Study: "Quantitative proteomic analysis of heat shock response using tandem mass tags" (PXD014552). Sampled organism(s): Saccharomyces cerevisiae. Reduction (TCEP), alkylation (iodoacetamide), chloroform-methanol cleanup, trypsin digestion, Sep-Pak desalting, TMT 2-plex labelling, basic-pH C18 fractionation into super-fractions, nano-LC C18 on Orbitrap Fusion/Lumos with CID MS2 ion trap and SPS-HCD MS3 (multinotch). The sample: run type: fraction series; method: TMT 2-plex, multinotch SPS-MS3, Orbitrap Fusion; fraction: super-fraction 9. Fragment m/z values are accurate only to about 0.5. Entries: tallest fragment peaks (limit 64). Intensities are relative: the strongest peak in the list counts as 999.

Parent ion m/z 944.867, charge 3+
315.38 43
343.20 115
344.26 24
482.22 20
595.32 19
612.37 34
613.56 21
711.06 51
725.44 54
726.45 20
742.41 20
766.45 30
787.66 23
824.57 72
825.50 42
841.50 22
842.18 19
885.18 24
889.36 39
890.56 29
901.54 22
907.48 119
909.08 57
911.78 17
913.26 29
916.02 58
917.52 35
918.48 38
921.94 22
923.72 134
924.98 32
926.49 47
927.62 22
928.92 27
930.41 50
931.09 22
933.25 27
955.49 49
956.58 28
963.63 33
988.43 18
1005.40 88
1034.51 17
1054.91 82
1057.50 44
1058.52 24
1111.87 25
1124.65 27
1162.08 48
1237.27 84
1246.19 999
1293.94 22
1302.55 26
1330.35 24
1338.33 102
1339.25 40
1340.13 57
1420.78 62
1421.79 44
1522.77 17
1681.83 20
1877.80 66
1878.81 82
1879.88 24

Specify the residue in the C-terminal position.
Arginine, written R.

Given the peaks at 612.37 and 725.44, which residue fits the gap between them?
Subtraction gives 113.07, which matches the residue mass of leucine or isoleucine (L/I) (113.08).

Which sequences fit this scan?
[TMT6plex]-IPATIVMPVC[Carbamidomethyl]TPSIK[TMT6plex]YQNVSR
Confidence in the match: 0.99

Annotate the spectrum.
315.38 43 ?
343.20 115 b1
344.26 24 ?
482.22 20 ?
595.32 19 ?
612.37 34 b4
613.56 21 ?
711.06 51 y10(2+)
725.44 54 b5
726.45 20 b5 isotope
742.41 20 ?
766.45 30 y6
787.66 23 ?
824.57 72 b6
825.50 42 b6 isotope
841.50 22 y12(2+)
842.18 19 ?
885.18 24 ?
889.36 39 ?
890.56 29 ?
901.54 22 ?
907.48 119 ?
909.08 57 ?
911.78 17 ?
913.26 29 ?
916.02 58 ?
917.52 35 ?
918.48 38 ?
921.94 22 ?
923.72 134 ?
924.98 32 ?
926.49 47 ?
927.62 22 ?
928.92 27 ?
930.41 50 ?
931.09 22 ?
933.25 27 ?
955.49 49 b7
956.58 28 b7 isotope
963.63 33 ?
988.43 18 ?
1005.40 88 y15(2+)
1034.51 17 ?
1054.91 82 y16(2+)
1057.50 44 ?
1058.52 24 ?
1111.87 25 ?
1124.65 27 ?
1162.08 48 y18(2+)
1237.27 84 ?
1246.19 999 ?
1293.94 22 ?
1302.55 26 ?
1330.35 24 ?
1338.33 102 ?
1339.25 40 ?
1340.13 57 ?
1420.78 62 y10
1421.79 44 y10 isotope
1522.77 17 ?
1681.83 20 y12
1877.80 66 ?
1878.81 82 ?
1879.88 24 ?

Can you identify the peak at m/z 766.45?
The m/z 766.45 peak is y6, meaning the last 6 residues (YQNVSR), charge 1+.